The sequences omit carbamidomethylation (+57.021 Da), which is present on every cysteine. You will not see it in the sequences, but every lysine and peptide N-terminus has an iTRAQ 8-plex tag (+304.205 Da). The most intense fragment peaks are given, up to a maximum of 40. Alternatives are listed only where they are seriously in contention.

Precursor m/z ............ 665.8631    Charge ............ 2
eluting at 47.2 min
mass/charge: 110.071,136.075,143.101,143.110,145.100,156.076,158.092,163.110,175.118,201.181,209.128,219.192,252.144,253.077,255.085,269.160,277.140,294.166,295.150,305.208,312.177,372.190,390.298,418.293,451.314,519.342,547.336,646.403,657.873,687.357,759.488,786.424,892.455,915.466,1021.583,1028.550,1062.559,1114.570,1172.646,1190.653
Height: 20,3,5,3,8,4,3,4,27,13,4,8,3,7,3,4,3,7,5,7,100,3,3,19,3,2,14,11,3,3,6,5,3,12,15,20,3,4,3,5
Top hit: TLEDELGHL, probability 40%
Precursor neutral mass: 1329.712 Da
Fragment ions:
imm H: 110.071
y2: 269.160
b2: 519.342
b5: 892.455
b7: 1062.559

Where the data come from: Sample organism: Penaeus vannamei. Sample details: material: hepatopancreas; treatment: white spot syndrome virus infection; time: 12 h post infection. Protease for the digest: trypsin. Run on Q Exactive HF.